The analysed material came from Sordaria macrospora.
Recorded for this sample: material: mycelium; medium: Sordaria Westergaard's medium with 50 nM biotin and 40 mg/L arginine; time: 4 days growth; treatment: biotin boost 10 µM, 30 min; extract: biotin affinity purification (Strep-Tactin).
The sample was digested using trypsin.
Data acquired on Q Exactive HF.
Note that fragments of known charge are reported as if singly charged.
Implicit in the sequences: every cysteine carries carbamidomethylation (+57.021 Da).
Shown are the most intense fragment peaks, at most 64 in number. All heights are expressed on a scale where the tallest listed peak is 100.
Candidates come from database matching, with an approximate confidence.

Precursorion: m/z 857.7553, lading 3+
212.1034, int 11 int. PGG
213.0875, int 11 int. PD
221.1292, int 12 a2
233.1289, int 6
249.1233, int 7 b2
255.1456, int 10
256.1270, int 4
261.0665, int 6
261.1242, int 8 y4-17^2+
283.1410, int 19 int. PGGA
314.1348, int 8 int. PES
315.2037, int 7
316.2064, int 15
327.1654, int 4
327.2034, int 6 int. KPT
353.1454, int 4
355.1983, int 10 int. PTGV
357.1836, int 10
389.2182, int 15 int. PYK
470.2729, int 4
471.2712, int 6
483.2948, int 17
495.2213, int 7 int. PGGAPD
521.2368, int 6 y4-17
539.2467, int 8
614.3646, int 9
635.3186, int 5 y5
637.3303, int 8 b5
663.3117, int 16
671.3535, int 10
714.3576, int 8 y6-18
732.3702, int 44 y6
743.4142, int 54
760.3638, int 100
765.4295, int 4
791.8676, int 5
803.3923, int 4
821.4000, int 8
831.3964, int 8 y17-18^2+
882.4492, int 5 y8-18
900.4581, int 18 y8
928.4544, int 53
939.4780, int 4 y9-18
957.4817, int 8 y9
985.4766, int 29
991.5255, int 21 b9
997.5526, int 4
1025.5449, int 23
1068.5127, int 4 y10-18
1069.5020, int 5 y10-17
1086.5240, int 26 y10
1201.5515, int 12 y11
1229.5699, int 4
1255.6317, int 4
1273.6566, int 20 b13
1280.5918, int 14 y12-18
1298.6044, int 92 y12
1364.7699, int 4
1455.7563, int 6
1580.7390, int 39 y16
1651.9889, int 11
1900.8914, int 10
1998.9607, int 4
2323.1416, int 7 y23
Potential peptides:
1) FTPYKPTGVPGGAPDT(+27.99)GPAPPESFR | 0.20
2) FTPYKPTGVPGGAPDTGPAPPES(+27.99)FR | 0.15